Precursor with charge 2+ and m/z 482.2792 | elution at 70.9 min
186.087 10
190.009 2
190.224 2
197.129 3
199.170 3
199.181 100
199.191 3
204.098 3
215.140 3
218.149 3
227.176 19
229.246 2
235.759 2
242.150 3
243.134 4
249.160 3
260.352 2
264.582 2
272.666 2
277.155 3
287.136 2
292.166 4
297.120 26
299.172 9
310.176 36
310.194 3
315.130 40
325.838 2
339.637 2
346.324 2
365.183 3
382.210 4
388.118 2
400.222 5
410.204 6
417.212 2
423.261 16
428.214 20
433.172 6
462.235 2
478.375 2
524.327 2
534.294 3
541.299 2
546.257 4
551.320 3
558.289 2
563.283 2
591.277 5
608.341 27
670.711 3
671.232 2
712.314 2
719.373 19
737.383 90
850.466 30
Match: IIEGQLYK
Confidence in the match: 99%
Other possibilities: none in contention
Molecular formula: C45H74N10O13
Bond coverage: 6 of 7
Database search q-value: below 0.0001
Protein's organism: Chlorobaculum tepidum
Neutral mass: 962.544 Da
Order not shown by the fragments: Y7-K8
What each peak is:
186.087 10 internal GQ
190.009 2 unknown
190.224 2 unknown
197.129 3 unknown
199.170 3 unknown
199.181 100 a2
199.191 3 unknown
204.098 3 unknown
215.140 3 internal IE-CO
218.149 3 unknown
227.176 19 b2
229.246 2 unknown
235.759 2 unknown
242.150 3 internal QL
243.134 4 internal IE
249.160 3 internal LY-CO
260.352 2 unknown
264.582 2 unknown
272.666 2 unknown
277.155 3 internal LY
287.136 2 unknown
292.166 4 y2-H2O
297.120 26 internal EGQ-H2O
299.172 9 internal GQL
310.176 36 y2
310.194 3 unknown
315.130 40 internal EGQ
325.838 2 unknown
339.637 2 unknown
346.324 2 unknown
365.183 3 unknown
382.210 4 unknown
388.118 2 unknown
400.222 5 unknown
410.204 6 unknown
417.212 2 unknown
423.261 16 y3
428.214 20 internal IEGQ
433.172 6 unknown
462.235 2 internal GQLY
478.375 2 unknown
524.327 2 unknown
534.294 3 y4-NH3
541.299 2 b5
546.257 4 unknown
551.320 3 y4
558.289 2 unknown
563.283 2 unknown
591.277 5 unknown
608.341 27 y5
670.711 3 unknown
671.232 2 unknown
712.314 2 unknown
719.373 19 y6-H2O
737.383 90 y6
850.466 30 y7

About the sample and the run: Organism of origin: Chlorobaculum tepidum TLS. Experimental condition: material: whole cell lysate; time: 20 hours post incubation. Digestion: trypsin. The data were collected using HCD fragmentation.